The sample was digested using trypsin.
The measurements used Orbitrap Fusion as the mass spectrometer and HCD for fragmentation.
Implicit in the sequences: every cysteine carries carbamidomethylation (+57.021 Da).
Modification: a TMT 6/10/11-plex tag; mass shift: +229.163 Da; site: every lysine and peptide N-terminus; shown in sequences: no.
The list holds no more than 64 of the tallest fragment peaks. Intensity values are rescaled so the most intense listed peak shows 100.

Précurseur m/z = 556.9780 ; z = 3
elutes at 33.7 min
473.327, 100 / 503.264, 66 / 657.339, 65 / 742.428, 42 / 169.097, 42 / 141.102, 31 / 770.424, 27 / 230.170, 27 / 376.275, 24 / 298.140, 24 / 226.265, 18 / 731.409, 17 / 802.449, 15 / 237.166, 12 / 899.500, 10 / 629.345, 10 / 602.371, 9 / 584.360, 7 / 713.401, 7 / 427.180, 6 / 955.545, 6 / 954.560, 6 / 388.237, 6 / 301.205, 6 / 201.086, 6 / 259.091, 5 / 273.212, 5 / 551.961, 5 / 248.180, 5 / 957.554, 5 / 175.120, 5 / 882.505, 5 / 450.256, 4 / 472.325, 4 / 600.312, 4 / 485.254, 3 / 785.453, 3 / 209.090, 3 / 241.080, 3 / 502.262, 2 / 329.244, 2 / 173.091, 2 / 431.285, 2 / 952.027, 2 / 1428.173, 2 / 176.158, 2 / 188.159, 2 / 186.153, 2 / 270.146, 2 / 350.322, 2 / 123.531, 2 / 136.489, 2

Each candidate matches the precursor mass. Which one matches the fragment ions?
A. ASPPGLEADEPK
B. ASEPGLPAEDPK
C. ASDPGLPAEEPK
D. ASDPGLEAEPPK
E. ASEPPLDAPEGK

C. Matched fragment ions of the b and y series: 6 for A, 5 for B, 14 for C, 11 for D and 3 for E.

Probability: 0.99
Ion assignments:
141.102: internal-PA-CO
169.097: internal-PA
173.091: internal-AE-CO
201.086: internal-AE
230.170: cleaved tag
237.166: y2²⁺
241.080: internal-EE-H2O
259.091: internal-EE
273.212: a1
298.140: internal-PAE
301.205: b1
376.275: y1
388.237: b2
427.180: internal-PAEE
450.256: y6²⁺
473.327: y2
485.254: b3-H2O
503.264: b3
584.360: y3-H2O
600.312: b4
602.371: y3
629.345: a5
657.339: b5
713.401: y4-H2O
731.409: y4
742.428: a6
770.424: b6
802.449: y5
899.500: y6